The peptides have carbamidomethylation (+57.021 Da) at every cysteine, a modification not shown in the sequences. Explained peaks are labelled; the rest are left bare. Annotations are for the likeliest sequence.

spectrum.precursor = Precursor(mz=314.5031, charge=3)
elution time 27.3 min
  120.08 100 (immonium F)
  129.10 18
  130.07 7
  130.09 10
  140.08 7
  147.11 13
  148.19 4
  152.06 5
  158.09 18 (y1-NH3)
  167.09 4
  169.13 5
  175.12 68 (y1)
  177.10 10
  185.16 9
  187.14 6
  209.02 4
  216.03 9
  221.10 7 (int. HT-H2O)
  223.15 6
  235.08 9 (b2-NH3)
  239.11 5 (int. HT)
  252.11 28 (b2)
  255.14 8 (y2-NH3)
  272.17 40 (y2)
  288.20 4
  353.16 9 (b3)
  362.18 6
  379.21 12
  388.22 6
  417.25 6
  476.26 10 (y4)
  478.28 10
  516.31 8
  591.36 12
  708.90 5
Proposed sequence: NHTLGFPR (99%)
Chemical formula: C42H64N14O11 | Precursor mass error: -0.5 ppm | Share of listed intensity explained: 62% | Cleavages seen: 5 of 7 | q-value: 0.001 | Source protein: 5-methyltetrahydropteroyltriglutamate--homocysteine methyltransferase (metE, B4EWC2) | Position in protein: 5-12 | Stretches of unproven order: N1-H2, G5-F6

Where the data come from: The study's record names Candida albicans and Proteus mirabilis HI4320. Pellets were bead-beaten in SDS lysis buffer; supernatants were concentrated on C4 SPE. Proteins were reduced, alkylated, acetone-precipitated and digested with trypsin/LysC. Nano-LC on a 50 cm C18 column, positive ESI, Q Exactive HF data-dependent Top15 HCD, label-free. Conditions of this sample: strain: HI4320; medium: KBM cell culture medium; treatment: none (unconditioned medium); time: 5 h. Digestion enzyme: trypsin. Mass spectrometer: Q Exactive HF.